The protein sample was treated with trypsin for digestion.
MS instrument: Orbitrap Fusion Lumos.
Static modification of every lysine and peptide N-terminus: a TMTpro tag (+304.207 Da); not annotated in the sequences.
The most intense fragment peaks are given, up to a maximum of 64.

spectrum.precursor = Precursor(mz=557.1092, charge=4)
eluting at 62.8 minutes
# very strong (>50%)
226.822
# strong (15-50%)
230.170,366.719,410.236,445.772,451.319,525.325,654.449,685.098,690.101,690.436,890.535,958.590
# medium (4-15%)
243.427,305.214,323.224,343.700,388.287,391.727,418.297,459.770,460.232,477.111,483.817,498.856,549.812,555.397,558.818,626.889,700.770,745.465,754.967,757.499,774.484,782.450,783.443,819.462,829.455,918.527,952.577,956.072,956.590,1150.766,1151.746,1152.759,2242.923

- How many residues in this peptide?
  Residue count: 12.

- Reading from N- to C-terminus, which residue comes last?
  The residue is lysine (K).

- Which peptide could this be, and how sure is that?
  RGVDSVPTLLKK
P(correct): 0.99

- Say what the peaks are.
  451.32 = y1; 366.72 = b4++; 654.45 = y6++; 410.24 = b5++; 890.54 = a6; 558.82 = b8++; 918.53 = b6; 555.40 = y4++; 305.21 = tag ion; 459.77 = b6++; 819.46 = b5; 549.81 = b8-H2O++; 498.86 = y3++

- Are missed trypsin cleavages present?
  It contains 2, located after R1 and K11.

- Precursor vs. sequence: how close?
  Calculated m/z 557.1095 implies an error of -0.5 ppm.